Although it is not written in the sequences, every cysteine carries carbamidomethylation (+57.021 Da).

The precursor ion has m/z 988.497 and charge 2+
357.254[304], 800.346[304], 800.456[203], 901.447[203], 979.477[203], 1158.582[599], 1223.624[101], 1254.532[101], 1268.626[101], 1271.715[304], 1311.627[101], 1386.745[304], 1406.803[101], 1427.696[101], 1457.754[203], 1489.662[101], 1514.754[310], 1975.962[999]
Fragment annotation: 357.254: y(3), 901.447: y(8), 979.477: precursor-H2O++, 1158.582: y(11), 1457.754: y(14), 1514.754: y(15)
Best match: IFNSGADLSGITEENAPLK (confidence 0.90)
PTMs: none
Formula: C86H138N22O31
Share of listed intensity explained: 39%
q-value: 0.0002
Precursor neutral mass: 1974.979 Da
Order not shown by the fragments: I1-S4, A6-L8, S9-I11, T12-A16, P17-K19

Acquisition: Cleavage enzyme: trypsin.